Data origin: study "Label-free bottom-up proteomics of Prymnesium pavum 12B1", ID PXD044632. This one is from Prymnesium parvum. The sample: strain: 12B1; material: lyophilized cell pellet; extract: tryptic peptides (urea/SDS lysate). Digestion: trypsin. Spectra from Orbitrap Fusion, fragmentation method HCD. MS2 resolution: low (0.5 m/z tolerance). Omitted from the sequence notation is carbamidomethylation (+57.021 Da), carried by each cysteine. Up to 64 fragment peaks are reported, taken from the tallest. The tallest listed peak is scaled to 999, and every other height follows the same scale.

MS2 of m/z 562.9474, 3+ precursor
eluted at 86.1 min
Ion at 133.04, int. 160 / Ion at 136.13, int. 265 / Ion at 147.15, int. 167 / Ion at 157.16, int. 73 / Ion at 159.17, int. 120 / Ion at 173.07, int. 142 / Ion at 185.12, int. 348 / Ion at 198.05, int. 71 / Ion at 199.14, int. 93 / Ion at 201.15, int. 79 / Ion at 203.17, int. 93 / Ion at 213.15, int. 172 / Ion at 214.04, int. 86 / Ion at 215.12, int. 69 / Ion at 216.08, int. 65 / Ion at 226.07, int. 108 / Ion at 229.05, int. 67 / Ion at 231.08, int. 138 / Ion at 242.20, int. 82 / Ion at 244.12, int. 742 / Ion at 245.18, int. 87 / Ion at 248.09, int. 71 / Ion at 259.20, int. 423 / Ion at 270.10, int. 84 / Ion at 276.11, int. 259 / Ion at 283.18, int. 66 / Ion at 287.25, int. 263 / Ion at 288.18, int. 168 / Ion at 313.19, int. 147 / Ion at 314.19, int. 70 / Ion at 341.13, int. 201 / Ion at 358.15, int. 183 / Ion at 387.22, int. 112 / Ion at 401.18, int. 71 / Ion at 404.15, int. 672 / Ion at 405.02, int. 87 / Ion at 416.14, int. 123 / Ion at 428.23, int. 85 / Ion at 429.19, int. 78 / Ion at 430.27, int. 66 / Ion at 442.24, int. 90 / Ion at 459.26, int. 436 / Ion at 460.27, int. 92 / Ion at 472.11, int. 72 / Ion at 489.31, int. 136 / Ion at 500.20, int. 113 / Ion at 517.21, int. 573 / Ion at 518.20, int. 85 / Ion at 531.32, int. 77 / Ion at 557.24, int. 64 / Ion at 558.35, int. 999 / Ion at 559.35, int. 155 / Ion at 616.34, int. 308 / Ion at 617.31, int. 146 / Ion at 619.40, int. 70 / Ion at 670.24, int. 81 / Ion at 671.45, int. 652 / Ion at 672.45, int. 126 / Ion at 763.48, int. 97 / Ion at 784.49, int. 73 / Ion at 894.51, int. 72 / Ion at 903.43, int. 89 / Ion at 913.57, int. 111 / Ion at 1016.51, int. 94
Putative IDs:
1. DCQIVGDDLLVTNPK (confident)
Elemental formula: C71H119N19O26S | Theoretical neutral mass: 1685.8294 Da | Precursor mass error: -5.4 ppm | Matched intensity: 58% | Bonds covered: 11 of 14 | Source protein: phosphopyruvate hydratase (AB1Y20_011702, A0AB34IJ96) | Species: Prymnesium parvum | Observed mass: 1685.820 Da
Peaks accounted for:
147.15 y1
244.12 y2
358.15 y3
459.26 y4
558.35 y5
671.45 y6
784.49 y7
276.11 b2
404.15 b3
517.21 b4
259.20 b4^2
616.34 b5
903.43 b8
1016.51 b9
442.24 y4-NH3
248.09 a2
405.02 b3 isotope
460.27 y4 isotope
518.20 b4 isotope
559.35 y5 isotope
617.31 b5 isotope
672.45 y6 isotope